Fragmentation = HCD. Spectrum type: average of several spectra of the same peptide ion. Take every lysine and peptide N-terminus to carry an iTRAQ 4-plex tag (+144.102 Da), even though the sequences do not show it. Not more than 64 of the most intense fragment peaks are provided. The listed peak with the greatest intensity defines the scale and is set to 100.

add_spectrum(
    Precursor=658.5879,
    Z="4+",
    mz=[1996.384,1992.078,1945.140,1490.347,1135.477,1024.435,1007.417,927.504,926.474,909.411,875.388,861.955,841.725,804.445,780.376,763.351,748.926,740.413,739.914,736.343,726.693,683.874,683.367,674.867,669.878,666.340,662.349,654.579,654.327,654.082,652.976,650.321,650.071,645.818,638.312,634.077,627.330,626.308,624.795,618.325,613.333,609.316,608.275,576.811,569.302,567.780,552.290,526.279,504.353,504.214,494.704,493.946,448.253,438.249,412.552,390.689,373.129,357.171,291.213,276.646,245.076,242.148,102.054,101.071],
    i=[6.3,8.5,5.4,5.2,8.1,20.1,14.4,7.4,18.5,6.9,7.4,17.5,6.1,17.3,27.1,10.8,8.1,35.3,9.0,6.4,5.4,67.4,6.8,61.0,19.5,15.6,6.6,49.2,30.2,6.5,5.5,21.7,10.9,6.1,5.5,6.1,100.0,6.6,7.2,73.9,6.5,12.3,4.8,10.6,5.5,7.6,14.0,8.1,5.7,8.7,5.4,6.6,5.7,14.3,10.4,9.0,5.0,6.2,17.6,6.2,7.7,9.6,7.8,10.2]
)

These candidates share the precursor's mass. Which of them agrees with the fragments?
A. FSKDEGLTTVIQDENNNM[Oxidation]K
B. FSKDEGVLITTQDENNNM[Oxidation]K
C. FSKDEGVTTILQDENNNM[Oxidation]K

Answer: C

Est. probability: 0.99
Ion assignments: 101.071 [immonium Q] | 102.054 [immonium E] | 242.148 [internal-LQ] | 245.076 [internal-DE] | 276.646 [y3^2] | 291.213 [y1] | 357.171 [internal-LQD] | 373.129 [internal-QDE] | 390.689 [y5^2] | 438.249 [y2] | 504.214 [y7-NH3^2] | 526.279 [b7^2] | 552.290 [y3] | 576.811 [b8^2] | 618.325 [b9-H2O^2] | 627.330 [b9^2] | 654.082 [precursor-H2O^4] | 654.327 [precursor-NH3^4] | 654.579 [precursor-NH3^4 isotope] | 666.340 [y4] | 674.867 [b10-H2O^2] | 683.874 [b10^2] | 740.413 [b11^2] | 763.351 [y5-NH3] | 780.376 [y5] | 804.445 [b12^2] | 861.955 [b13^2] | 909.411 [y6] | 926.474 [b14^2] | 1007.417 [y7-NH3] | 1024.435 [y7] | 1135.477 [y8-NH3]